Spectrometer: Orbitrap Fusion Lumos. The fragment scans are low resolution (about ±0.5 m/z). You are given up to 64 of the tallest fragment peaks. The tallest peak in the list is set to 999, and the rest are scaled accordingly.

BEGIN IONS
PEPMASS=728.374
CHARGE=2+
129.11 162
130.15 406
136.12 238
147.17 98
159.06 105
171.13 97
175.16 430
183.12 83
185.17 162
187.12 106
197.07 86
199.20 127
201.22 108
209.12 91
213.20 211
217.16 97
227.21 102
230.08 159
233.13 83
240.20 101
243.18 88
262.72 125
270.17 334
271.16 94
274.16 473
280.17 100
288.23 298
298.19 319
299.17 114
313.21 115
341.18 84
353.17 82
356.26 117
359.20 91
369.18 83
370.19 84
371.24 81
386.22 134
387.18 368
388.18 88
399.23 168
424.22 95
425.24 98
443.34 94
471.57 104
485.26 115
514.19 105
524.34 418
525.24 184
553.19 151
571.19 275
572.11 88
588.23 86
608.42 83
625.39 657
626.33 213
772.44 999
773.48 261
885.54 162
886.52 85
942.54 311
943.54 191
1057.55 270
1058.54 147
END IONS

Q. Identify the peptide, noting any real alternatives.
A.
1. (-h2o)-EWTDGLFTHVLR (99%)

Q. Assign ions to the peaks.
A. 772.44 [y6], 625.39 [y5], 175.16 [y1], 524.34 [y4], 387.18 [y3], 270.17 [a2], 298.19 [b2], 942.54 [y8], 288.23 [y2], 571.19 [b5], 1057.55 [y9], 773.48 [y6 isotope], 626.33 [y5 isotope], 943.54 [y8 isotope], 525.24 [y4 isotope], 399.23 [b3], 885.54 [y7], 553.19 [b5-H2O], 1058.54 [y9 isotope], 514.19 [b4], 159.06 [Imm-W], 280.17 [b2-H2O], 443.34 [y7 2+], 572.11 [b5 isotope], 388.18 [y3 isotope], 886.52 [y7 isotope], 369.18 [y3-H2O]

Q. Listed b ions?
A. b2, b3, b4 and b5.

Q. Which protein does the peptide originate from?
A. Cytoplasmic dynein 1 heavy chain 1 (Dync1h1, Q9JHU4), residues 2272 to 2283.

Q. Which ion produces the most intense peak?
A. mz=772.44; ion=y6; description=the last 6 residues (FTHVLR), charge 1+

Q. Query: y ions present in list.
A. y1, y2, y3, y4, y5, y6, y7, y8 and y9.